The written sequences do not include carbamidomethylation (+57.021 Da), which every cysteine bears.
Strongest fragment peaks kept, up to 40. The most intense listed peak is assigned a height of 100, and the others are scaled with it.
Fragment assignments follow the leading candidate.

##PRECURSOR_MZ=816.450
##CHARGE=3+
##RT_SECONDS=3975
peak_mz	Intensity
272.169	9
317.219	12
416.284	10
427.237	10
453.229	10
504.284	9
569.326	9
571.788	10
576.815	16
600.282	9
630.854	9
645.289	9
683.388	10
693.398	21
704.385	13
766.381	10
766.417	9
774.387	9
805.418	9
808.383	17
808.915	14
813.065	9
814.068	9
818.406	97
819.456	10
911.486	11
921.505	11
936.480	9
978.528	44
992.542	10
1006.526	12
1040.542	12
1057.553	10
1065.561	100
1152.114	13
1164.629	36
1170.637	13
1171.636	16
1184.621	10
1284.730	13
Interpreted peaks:
y3+ +LGK	317.22
y4+ +V	416.28
y6+ +NY	693.40
y8+ +DL	921.51
y9+ +G	978.53
y10+ +S	1065.56
y11+ +V	1164.63
b10+	1057.55
b11+ +L	1170.64
b11-H2O++	576.82
b13-NH3++	683.39
b11+ 13C	1171.64
Match: AKVEAQTLESLLVSGDLNYVLGK (90%)
Modified residues: none; Matched intensity: 44%; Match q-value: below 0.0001; Precursor neutral mass: 2446.328 Da

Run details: Sample origin: Arabidopsis thaliana. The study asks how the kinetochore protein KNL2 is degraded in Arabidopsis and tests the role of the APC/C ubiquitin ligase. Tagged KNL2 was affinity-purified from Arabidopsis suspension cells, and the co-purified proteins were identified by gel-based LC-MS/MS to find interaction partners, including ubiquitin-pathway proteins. Conditions of this sample: extract: IgG bead affinity purification, in-gel tryptic digest. The proteins were cleaved with trypsin. Analysis was carried out on maXis.